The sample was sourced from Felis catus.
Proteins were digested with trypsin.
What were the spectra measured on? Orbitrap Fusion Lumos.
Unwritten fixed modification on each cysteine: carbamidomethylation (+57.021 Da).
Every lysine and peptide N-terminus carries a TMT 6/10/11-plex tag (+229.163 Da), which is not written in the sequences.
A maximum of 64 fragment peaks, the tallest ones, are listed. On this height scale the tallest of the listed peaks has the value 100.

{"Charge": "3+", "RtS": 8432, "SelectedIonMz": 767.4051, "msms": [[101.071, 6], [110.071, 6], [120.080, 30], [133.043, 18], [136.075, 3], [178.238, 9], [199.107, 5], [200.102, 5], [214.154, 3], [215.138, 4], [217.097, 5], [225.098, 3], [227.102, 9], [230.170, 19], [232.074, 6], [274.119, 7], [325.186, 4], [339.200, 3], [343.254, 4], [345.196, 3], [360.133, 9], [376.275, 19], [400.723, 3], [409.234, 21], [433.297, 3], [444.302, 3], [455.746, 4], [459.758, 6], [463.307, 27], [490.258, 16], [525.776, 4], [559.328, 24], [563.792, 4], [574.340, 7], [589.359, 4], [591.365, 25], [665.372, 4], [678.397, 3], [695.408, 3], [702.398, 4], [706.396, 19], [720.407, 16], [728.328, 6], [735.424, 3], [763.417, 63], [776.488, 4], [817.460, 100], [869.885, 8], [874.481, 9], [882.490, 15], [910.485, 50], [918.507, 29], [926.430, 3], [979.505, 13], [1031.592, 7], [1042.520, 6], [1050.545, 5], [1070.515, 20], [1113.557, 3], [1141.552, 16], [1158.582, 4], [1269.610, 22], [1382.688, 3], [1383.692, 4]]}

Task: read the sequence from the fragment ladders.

The precursor appears at m/z 767.4051 with charge 3+; its neutral mass is 2299.193 Da.

y series (read from the C-terminus; start 19.018, water plus a proton):
y1 376.275: +357.257 = K(+229.16)
y2 463.307: +87.032 = S
y3 591.365: +128.058 = Q
y4 720.407: +129.042 = E
y5 817.460: +97.053 = P
y6 918.507: +101.047 = T
y7 1031.592: +113.085 = L/I
End of the y ladder to MH+: 1268.61 = an unresolved gap

b series, N-terminal end first, starting from the mass of a proton (1.007):
b1 343.254: +342.247 = L/I with the terminal +229.16
b2 444.302: +101.048 = T
b3 559.328: +115.026 = D
b4 706.396: +147.068 = F
b5 763.417: +57.021 = G
b6 910.485: +147.068 = F
b7 1070.515: +160.030 = C(+57.02)
b8 1141.552: +71.037 = A
b9 1269.610: +128.058 = Q
b10 1382.688: +113.078 = L/I

The assignment is LTDFGFCAQITPEQSK, and calculation gives its mass as 2299.192 Da. Telling L from I takes more than these masses.

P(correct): 0.99
Fragment ions: {"imm Q": 101.071, "imm F": 120.080, "imm C(cam)": 133.043, "int TP": 199.107, "int AQ": 200.102, "int IT": 215.138, "int PE": 227.102, "intact tag": 230.170, "int CA": 232.074, "b1": 343.254, "int CAQ": 360.133, "y1": 376.275, "y5-NH3^2": 400.723, "y5^2": 409.234, "b2": 444.302, "y6^2": 459.758, "y2": 463.307, "b3": 559.328, "y3-NH3": 574.340, "y3": 591.365, "a4": 678.397, "y4-H2O": 702.398, "b4": 706.396, "y4": 720.407, "a5": 735.424, "b5": 763.417, "y5": 817.460, "a6": 882.490, "b6": 910.485, "y6": 918.507, "y7": 1031.592, "a7": 1042.520, "b7": 1070.515, "a8": 1113.557, "b8": 1141.552, "b9": 1269.610, "b10": 1382.688, "b10 isotope": 1383.692}